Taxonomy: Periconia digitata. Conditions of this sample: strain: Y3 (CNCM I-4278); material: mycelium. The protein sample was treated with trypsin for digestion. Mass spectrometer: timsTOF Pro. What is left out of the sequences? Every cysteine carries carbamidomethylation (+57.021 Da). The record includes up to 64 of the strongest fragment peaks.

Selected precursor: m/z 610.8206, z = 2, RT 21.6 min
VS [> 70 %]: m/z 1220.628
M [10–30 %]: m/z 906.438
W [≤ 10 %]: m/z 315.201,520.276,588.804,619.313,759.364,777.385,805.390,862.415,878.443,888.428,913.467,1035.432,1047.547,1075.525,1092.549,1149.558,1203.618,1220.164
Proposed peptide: RDYLAWTPAK
Posterior probability: 0.90
Mods: none
Theoretical neutral mass: 1219.6350 Da
Error: -6.8 ppm
Matched intensity: 16%
Bond coverage: 3 of 9
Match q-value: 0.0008
Protein: Ammonium transporter (PDIGIT_LOCUS8300, A0A9W4UFG2)
Taxon: Periconia digitata
Residues whose order the peaks leave open: R1-A5, P8-K10
Fragment annotation: 315.201 is y3; 619.313 is b5; 805.390 is b6; 888.428 is b7-H2O; 906.438 is b7